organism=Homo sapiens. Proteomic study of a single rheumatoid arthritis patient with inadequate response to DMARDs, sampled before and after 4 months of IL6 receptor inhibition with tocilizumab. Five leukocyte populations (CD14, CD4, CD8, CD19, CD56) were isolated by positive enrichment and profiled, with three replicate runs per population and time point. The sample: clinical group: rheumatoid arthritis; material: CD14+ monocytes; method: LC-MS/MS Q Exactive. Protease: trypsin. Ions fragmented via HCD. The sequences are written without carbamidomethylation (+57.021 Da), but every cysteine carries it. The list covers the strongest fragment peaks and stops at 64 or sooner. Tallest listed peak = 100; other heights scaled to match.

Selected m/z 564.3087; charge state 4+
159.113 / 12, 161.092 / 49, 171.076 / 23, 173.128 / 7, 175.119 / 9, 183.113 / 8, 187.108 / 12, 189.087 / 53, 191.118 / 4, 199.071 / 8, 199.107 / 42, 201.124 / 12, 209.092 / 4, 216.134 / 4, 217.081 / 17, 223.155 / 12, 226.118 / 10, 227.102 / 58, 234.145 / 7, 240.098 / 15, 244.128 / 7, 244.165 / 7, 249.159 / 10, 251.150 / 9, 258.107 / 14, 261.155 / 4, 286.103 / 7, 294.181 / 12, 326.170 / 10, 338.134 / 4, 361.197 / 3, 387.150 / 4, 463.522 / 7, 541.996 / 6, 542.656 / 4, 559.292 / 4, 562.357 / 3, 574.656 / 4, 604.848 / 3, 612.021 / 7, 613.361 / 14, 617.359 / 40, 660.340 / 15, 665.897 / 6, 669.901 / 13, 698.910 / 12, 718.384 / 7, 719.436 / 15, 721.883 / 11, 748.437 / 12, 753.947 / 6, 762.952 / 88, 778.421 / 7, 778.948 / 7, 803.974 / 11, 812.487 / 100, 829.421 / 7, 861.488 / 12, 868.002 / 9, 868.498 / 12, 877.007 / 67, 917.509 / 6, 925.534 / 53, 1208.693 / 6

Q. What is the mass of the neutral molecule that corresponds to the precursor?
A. (m/z − 1.00728) × 4 = 2253.206 Da.

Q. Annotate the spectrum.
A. 294.18 = y2; 613.36 = y10(2+); 669.90 = y11(2+); 719.44 = y12(2+); 762.95 = y13(2+); 812.49 = y14(2+); 542.00 = y14(3+); 877.01 = y15(2+); 925.53 = y16(2+); 617.36 = y16(3+); 189.09 = b2; 1208.69 = y10-NH3; 604.85 = y10-NH3(2+); 753.95 = y13-H2O(2+); 803.97 = y14-NH3(2+); 868.00 = y15-H2O(2+); 868.50 = y15-NH3(2+); 171.08 = b2-H2O; 258.11 = b3-H2O; 387.15 = b4-H2O; 161.09 = a2; 159.11 = int. VS-CO; 187.11 = int. VS; 199.07 = int. SE-H2O; 199.11 = int. EP-CO; 209.09 = int. EP-H2O; 217.08 = int. SE; 227.10 = int. EP; 326.17 = int. PEV

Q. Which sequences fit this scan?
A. TSSEPEVSVLPKRPRPAEFK - 0.99